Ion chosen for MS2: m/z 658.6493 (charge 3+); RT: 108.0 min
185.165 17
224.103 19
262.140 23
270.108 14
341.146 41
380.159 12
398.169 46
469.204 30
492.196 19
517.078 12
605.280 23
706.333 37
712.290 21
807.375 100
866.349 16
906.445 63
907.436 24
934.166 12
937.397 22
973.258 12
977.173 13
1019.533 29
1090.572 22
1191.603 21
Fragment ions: y2 at 262.140 | b3 at 270.108 | b4 at 341.146 | b5-H2O at 380.159 | b5 at 398.169 | b6 at 469.204 | y4 at 492.196 | y5 at 605.280 | y6 at 706.333 | b8 at 712.290 | y7 at 807.375 | y8 at 906.445 | b11-H2O at 937.397 | y9 at 1019.533 | y10 at 1090.572 | y11 at 1191.603
Sequence: [-17.0265]-QSAAGANEATAIVTTIDDDK
How sure: secure
Next best: none close
PTMs: cyclisation to pyroglutamate on the N-terminus | Molecular formula: C81H132N22O35 | Theoretical neutral mass: 1972.9225 Da | Precursor mass error: +1.8 ppm | Intensity explained: 81% | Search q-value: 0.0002 | Protein: Uncharacterized protein (RvY_00942-1, A0A1D1UEJ7) | Location: 29-48 | Precursor neutral mass: 1972.926 Da | Stretches of unproven order: Q1-A3, N7-E8, D19-K20

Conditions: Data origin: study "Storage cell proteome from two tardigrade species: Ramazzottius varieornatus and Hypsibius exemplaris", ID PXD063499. Species listed for the study: Ramazzottius varieornatus and Hypsibius exemplaris. Sample conditions: material: storage cells; treatment: starved 48 h. Proteins were subjected to digestion with trypsin. Recorded with HCD fragmentation (instrument: Orbitrap Exploris 480).